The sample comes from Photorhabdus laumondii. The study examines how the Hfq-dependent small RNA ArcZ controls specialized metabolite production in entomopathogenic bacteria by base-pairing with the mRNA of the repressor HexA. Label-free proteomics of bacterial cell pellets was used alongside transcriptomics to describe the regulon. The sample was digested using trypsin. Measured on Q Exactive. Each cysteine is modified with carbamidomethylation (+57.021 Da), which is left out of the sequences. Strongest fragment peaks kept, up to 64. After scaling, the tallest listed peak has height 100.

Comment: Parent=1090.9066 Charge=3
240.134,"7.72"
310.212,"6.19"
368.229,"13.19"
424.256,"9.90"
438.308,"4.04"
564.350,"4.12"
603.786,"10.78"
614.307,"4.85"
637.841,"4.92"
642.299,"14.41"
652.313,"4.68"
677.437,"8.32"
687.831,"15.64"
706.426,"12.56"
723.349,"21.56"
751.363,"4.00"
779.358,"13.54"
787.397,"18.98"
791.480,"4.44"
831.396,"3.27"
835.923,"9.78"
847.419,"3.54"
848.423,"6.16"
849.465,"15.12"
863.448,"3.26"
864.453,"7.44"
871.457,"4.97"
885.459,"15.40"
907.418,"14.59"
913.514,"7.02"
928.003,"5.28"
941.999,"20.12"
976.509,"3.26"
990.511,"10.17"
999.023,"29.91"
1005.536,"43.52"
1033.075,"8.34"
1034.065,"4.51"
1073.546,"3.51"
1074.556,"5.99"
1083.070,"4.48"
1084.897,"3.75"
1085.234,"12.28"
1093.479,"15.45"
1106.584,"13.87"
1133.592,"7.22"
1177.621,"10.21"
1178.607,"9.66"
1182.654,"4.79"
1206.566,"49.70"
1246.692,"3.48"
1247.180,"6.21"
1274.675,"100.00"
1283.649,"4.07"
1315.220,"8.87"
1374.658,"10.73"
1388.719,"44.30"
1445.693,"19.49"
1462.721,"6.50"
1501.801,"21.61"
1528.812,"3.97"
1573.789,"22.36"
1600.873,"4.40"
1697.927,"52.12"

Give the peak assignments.
706.426 y6
1005.536 y9 +PSD
1106.584 y10 +T
1177.621 y11 +A
1274.675 y12 +P
637.841 y12++
1388.719 y13 +N
1501.801 y14 +I
1600.873 y15 +V
1697.927 y16 +P
849.465 y16++
913.514 y17++ +K
1033.075 y20++ +PAA
1182.654 y23++ +GEL
1315.220 y25++ +HQ
642.299 b6
779.358 b7 +H
907.418 b8 +Q
1093.479 b10 +GE
1206.566 b11 +L
603.786 b11++
652.313 b12++ +P
1374.658 b13 +A
687.831 b13++
1445.693 b14 +A
723.349 b14++
1573.789 b15 +K
787.397 b15++
835.923 b16++ +P
885.459 b17++ +V
941.999 b18++ +I
999.023 b19++ +N
1083.070 b21++ +PA
1133.592 b22++ +T
990.511 b19-NH3++
1074.556 b21-NH3++
614.307 a6
751.363 a7
1084.897 prec-H2O+++
1085.234 prec-NH3+++
240.134 int. PAA
310.212 int. PVI
368.229 int. PAAK
424.256 int. PVIN
438.308 int. KPVI
564.350 int. PAAKPV
1178.607 y11 isotope

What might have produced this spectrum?
LGGNYHHQGELPAAKPVINPATPSDIVGYVR
Match confidence: firm
Runners-up: none close

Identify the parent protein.
Bifunctional protein PutA (putA, A0A6L9JJ78), residues 651 to 681.

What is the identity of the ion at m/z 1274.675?
m/z 1274.675 is assigned as y12, that is, the last 12 residues (PATPSDIVGYVR), charge 1+.